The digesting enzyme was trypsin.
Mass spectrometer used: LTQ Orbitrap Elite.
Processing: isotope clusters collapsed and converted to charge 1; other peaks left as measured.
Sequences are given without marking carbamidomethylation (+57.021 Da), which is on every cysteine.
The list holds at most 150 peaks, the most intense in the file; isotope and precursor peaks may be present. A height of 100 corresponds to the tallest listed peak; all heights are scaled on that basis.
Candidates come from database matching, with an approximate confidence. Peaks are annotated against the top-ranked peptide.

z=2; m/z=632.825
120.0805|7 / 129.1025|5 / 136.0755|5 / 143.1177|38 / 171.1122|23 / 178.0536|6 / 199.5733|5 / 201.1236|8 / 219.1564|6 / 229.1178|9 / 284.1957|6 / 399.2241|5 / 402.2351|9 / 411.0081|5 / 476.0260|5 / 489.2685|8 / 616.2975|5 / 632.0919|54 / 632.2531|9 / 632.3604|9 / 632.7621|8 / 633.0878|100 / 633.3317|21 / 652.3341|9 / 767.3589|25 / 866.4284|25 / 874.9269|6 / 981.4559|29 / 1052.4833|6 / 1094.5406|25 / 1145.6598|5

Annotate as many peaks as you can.
402.2351 y4, 489.2685 y5 +S, 652.3341 y6 +Y, 767.3589 y7 +D, 866.4284 y8 +V, 981.4559 y9 +D, 1094.5406 y10 +L, 171.1122 b2 +AV, 284.1957 b3 +L, 399.2241 b4 +D, 129.1025 y1-H2O, 143.1177 a2, 201.1236 internal-LD-CO, 229.1178 internal-LD, 136.0755 imm. Y

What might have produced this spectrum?
  AVLDVDYSPTGK | 99%